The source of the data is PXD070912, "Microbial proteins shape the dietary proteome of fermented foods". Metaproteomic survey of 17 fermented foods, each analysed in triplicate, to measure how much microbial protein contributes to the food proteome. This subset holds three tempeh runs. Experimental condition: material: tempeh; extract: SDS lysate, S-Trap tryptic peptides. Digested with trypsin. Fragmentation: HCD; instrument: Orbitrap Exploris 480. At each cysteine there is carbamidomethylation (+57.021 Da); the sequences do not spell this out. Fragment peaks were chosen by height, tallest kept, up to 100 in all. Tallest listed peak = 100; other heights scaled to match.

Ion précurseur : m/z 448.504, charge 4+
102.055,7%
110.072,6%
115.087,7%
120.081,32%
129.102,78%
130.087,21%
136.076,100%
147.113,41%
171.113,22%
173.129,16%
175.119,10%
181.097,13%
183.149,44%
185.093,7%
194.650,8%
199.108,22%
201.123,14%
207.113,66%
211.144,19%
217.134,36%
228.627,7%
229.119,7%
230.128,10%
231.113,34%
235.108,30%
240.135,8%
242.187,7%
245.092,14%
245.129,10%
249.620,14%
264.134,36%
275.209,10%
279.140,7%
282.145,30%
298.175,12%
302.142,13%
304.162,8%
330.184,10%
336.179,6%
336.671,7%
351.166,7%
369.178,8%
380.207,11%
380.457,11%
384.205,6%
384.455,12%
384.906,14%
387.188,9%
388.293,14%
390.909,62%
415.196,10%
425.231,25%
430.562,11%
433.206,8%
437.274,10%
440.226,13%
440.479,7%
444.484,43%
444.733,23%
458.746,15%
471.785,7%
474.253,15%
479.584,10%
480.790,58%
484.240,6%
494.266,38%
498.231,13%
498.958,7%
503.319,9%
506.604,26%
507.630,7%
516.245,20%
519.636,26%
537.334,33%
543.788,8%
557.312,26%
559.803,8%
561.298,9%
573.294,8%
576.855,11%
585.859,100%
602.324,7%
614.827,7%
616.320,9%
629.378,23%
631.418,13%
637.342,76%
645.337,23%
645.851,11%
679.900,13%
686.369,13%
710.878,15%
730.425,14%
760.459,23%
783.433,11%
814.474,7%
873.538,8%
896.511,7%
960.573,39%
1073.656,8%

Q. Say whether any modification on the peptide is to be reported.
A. Nope.

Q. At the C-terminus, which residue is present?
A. Lysine (K).

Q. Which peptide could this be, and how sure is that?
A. YAPTTSPLSIEKDIKK
Confidence: 0.99

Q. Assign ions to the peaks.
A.
| m/z | ion |
|---|---|
| 102.055 | Imm-E |
| 129.102 | y1-H2O |
| 130.087 | y1-NH3 |
| 136.076 | Imm-Y |
| 147.113 | y1 |
| 171.113 | int(PT-CO) |
| 173.129 | int(LS-CO) |
| 181.097 | int(PT-H2O) |
| 185.093 | int(SP) |
| 194.650 | y3++ |
| 199.108 | int(PT) |
| 201.123 | int(LS) |
| 207.113 | a2 |
| 211.144 | y5+++ |
| 229.119 | int(DI) |
| 235.108 | b2 |
| 242.187 | int(IK) |
| 275.209 | y2 |
| 298.175 | int(SPL) |
| 387.188 | int(PTTS) |
| 388.293 | y3 |
| 390.909 | y10+++ |
| 415.196 | b4-H2O |
| 433.206 | b4 |
| 437.274 | y7++ |
| 471.785 | y8-H2O++ |
| 480.790 | y8++ |
| 484.240 | int(PTTSP) |
| 503.319 | y4 |
| 516.245 | b5-H2O |
| 519.636 | y14+++ |
| 537.334 | y9++ |
| 576.855 | y10-H2O++ |
| 585.859 | y10++ |
| 629.378 | y11++ |
| 631.418 | y5 |
| 679.900 | y12++ |
| 730.425 | y13++ |
| 760.459 | y6 |
| 814.474 | y15++ |
| 873.538 | y7 |
| 960.573 | y8 |
| 1073.656 | y9 |

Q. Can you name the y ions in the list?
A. y1, y2, y3, y4, y5, y6, y7, y8, y9, y10, y11, y12, y13, y14 and y15.

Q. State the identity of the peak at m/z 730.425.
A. You are looking at y13++ at m/z 730.425, which corresponds to the last 13 residues (TTSPLSIEKDIKK), charge 2+.